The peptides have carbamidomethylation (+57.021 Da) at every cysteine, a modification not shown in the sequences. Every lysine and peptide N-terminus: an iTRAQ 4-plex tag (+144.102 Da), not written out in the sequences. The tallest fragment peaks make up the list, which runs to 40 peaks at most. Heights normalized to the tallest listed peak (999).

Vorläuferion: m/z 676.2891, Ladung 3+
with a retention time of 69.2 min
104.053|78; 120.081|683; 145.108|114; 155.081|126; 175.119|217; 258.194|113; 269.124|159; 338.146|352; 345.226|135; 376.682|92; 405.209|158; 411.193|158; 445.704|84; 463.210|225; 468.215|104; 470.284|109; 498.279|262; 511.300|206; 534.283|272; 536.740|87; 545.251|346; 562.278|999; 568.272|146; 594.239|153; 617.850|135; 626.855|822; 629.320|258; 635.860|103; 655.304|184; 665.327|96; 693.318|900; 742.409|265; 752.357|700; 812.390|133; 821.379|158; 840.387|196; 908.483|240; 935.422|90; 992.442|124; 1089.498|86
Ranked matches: {"M[Oxidation]NGVMFPGNS[Phospho]PSYTER": 0.99}
Modified residues: oxidation on M1 and phosphorylation on S10
Molecular formula: C80[13C]3H128N22[15N]O30PS2
Theoretical neutral mass: 2025.8447 Da
Backbone bonds with an ion: 9 of 15
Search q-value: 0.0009
Ions assigned:
104.053|78 = immonium M; 120.081|683 = immonium F; 145.108|114 = whole tag; 155.081|126 = PG internal; 175.119|217 = y1; 258.194|113 = ?; 269.124|159 = PGN internal; 338.146|352 = ?; 345.226|135 = ?; 376.682|92 = y6^2+; 405.209|158 = y3; 411.193|158 = y7-98^2+; 445.704|84 = ?; 463.210|225 = b3; 468.215|104 = y8-98^2+; 470.284|109 = ?; 498.279|262 = b4-64; 511.300|206 = ?; 534.283|272 = a4; 536.740|87 = ?; 545.251|346 = b4-17; 562.278|999 = b4; 568.272|146 = y4; 594.239|153 = y10^2+; 617.850|135 = ?; 626.855|822 = ?; 629.320|258 = b5-64; 635.860|103 = ?; 655.304|184 = y5; 665.327|96 = a5; 693.318|900 = b5; 742.409|265 = ?; 752.357|700 = y6; 812.390|133 = a6; 821.379|158 = y7-98; 840.387|196 = b6; 908.483|240 = ?; 935.422|90 = y8-98; 992.442|124 = y9-98; 1089.498|86 = y10-98

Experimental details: The specimen is from Homo sapiens. Recorded for this sample: strain: HCT116; material: cells; extract: IMAC phosphopeptide enrichment; itraq mix: metastatic clone (116, 117) and non-metastatic parent clone (114, 115). Protein cleavage by trypsin. The data come from LTQ Orbitrap Velos.